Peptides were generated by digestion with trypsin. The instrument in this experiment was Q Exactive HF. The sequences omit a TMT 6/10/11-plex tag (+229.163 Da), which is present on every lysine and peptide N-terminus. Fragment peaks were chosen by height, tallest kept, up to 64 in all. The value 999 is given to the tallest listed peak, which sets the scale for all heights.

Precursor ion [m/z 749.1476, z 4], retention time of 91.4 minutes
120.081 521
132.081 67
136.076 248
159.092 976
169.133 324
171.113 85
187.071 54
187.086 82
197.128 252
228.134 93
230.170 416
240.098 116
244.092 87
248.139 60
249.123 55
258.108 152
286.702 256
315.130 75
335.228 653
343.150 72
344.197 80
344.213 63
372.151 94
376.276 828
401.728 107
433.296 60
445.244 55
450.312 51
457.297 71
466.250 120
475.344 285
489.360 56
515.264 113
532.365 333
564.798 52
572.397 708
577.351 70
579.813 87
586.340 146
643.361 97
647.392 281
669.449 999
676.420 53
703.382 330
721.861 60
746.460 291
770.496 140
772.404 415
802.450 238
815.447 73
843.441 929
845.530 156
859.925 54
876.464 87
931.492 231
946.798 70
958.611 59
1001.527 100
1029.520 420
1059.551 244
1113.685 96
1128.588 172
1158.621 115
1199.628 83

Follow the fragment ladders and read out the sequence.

Precursor (4+) at m/z 749.1476: neutral mass 2992.561 Da.

The y-ion series, read from the C-terminus, with a start of 19.018 (water plus a proton):
y1 376.276: +357.258 = K(+229.16)
y2 475.344: +99.068 = V
y3 572.397: +97.053 = P
y4 669.449: +97.052 = P
y5 770.496: +101.047 = T
y 1113.685: +343.189 = a gap, not read here
The gap from the last y ion to the whole peptide (MH+) is 1879.88, which corresponds to a gap, not read here

b ions read from the N-terminal end; the starting point is a proton (1.007):
b1 344.213: +343.206 = N with the terminal +229.16
b2 457.297: +113.084 = L/I
b3 586.340: +129.043 = E
b4 643.361: +57.021 = G
b5 772.404: +129.043 = E
b6 843.441: +71.037 = A
b7 1029.520: +186.079 = W
b8 1128.588: +99.068 = V
b9 1199.628: +71.040 = A

Joining the ladders at b 1199.628 and y 1113.685: 681.26 = a gap, not read here

Together the steps give NLEGEAWVA[681.26 Da][343.189 Da]TPPVK, with each open stretch written as its mass. Leu and Ile weigh the same, so both are written L.

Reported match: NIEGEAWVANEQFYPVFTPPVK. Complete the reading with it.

- NEQFY: calculated 681.276, observed 681.26
- PVF: calculated 343.190, observed 343.189
Peptide mass: 2992.574 Da (calculated).

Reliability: 99%
Peak identities:
* 669.449 = y_4
* 159.092 = immonium W
* 843.441 = b_6
* 376.276 = y_1
* 572.397 = y_3
* 335.228 = y_4^2
* 120.081 = immonium F
* 1029.520 = b_7
* 230.170 = cleaved tag
* 772.404 = b_5
* 169.133 = int. PV-CO
* 475.344 = y_2
* 286.702 = y_3^2
* 197.128 = int. PV
* 136.076 = immonium Y
* 1128.588 = b_8
* 258.108 = int. EQ
* 586.340 = b_3
* 770.496 = y_5
* 240.098 = int. EQ-H2O
* 1001.527 = a_7
* 643.361 = b_4
* 1113.685 = y_8
* 372.151 = int. NEQ
* 244.092 = int. NE
* 171.113 = int. VA
* 1199.628 = b_9
* 344.197 = int. PVF
* 315.130 = int. ANE
* 815.447 = a_6
* 457.297 = b_2
* 344.213 = b_1
* 249.123 = int. FT
* 445.244 = int. PVFT
* 187.071 = int. EG